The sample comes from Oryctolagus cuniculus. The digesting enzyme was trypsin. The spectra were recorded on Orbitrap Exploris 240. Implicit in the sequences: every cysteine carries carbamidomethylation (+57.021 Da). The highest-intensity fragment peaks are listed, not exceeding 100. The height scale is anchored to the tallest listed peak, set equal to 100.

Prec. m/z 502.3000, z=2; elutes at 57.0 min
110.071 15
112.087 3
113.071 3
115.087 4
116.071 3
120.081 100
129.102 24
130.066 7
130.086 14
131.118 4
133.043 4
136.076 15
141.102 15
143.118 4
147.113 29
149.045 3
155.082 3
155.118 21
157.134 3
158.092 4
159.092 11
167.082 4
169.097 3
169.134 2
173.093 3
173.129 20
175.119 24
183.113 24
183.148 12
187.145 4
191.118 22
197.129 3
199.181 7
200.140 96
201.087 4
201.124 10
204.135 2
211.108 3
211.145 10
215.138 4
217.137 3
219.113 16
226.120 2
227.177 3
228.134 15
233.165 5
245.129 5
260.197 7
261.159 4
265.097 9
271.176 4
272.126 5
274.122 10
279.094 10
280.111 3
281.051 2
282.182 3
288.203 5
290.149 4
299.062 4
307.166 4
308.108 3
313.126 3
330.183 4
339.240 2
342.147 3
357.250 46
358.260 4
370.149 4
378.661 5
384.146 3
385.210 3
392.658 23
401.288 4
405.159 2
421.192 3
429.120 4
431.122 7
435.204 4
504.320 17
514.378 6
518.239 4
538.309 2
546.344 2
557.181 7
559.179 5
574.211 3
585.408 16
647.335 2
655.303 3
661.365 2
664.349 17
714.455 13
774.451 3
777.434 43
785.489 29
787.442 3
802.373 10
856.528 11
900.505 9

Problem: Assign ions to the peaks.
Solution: 112.087 -> immonium R-17, 120.081 -> immonium F, 158.092 -> y1-17, 175.119 -> y1, 191.118 -> a2, 219.113 -> b2, 271.176 -> y2-17, 272.126 -> internal AAE, 288.203 -> y2, 290.149 -> b3, 385.210 -> internal AEAL, 401.288 -> y3, 585.408 -> y5, 714.455 -> y6, 785.489 -> y7, 856.528 -> y8

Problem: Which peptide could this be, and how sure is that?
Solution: FAAEALLLR
Match probability: 0.99
Probably co-isolated: NILCFPIK, 2+, precursor 502.78. Ions: 147.113 -> y1, 228.134 -> b2, 260.197 -> y2, 357.250 -> y3, 504.320 -> y4, 664.349 -> y5, 777.434 -> y6